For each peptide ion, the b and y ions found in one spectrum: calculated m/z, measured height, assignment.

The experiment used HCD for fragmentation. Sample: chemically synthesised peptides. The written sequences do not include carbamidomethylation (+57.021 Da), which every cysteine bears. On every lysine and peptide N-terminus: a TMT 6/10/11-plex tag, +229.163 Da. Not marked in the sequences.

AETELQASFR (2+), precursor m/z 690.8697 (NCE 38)
175.119 71 y1+
301.207 36 b1+
322.187 11 y2+
361.203 1 y6++
409.219 10 y3+
430.250 40 b2+
480.257 20 y4+
531.298 17 b3+
608.315 9 y5+
660.340 100 b4+
721.399 32 y6+
773.424 48 b5+
850.442 8 y7+
901.483 32 b6+
951.489 25 y8+
972.520 16 b7+
1059.552 11 b8+
1080.532 19 y9+

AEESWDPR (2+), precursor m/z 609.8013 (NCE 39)
175.119 22 y1+
272.172 100 y2+
301.207 5 b1+
430.250 6 b2+
559.292 7 b3+
646.325 5 b4+
832.404 2 b5+
947.431 21 b6+

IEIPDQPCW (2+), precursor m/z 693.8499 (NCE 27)
205.097 4 y1+
343.254 2 b1+
365.128 7 y2+
462.181 47 y3+
472.297 6 b2+
585.381 33 b3+
682.434 1 b4+
797.461 20 b5+
802.319 4 y6+
925.519 100 b6+
1182.603 7 b8+

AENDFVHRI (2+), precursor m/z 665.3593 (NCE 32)
288.203 9 y2+
301.207 14 b1+
425.262 8 y3+
430.250 15 b2+
521.761 14 b7++
524.330 3 y4+
544.293 4 b3+
599.812 52 b8++
659.320 100 b4+
671.399 84 y5+
786.426 4 y6+
806.388 15 b5+
900.469 13 y7+
905.457 28 b6+
1029.511 9 y8+
1042.516 9 b7+

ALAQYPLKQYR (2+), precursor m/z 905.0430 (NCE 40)
175.119 26 y1+
301.207 100 b1+
338.182 6 y2+
414.291 64 b2+
466.241 8 y3+
485.328 46 b3+
517.321 3 y6++
613.387 54 b4+
672.426 5 b8++
776.450 25 b5+
823.499 7 y4+
936.583 3 y5+
986.587 4 b7+
1033.636 36 y6+
1196.699 19 y7+
1324.757 14 y8+
1395.795 17 y9+
1508.879 10 y10+